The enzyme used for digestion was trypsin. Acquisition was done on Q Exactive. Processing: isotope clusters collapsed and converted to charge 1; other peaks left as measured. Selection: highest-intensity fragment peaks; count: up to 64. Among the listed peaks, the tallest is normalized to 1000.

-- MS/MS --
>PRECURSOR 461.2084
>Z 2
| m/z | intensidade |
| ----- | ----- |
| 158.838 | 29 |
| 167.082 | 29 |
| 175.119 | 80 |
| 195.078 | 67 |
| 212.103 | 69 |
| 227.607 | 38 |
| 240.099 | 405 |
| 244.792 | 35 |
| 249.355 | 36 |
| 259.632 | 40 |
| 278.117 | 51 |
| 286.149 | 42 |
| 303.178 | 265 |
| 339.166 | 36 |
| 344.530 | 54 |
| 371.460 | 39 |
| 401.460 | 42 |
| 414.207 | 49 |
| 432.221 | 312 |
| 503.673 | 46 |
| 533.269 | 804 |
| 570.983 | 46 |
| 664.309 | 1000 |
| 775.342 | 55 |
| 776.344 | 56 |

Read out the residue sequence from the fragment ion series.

A precursor at m/z 461.2084 with charge 2+ means a neutral mass of 920.402 Da.

With water plus a proton (19.018) as the starting point, the y ladder from the C-terminus reads:
y1 175.119: +156.101 = R
y2 303.178: +128.059 = Q
y3 432.221: +129.043 = E
y4 533.269: +101.048 = T
y5 664.309: +131.040 = M
From: last y ion; to: whole peptide (MH+); difference: 257.10 = a gap that may be A + W, or E + Q (this step gives no order)

Partial sequence: [gap 257.10]MTEQR.

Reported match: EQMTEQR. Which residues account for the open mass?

257.10: EQ, 257.101 by calculation
Peptide mass: 920.402 Da (calculated).

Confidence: 0.99
Annotated peaks: 175.119 (y1), 303.178 (y2), 432.221 (y3), 533.269 (y4), 664.309 (y5), 286.149 (y2-NH3), 414.207 (y3-H2O), 775.342 (y6-NH3), 240.099 (b2-H2O)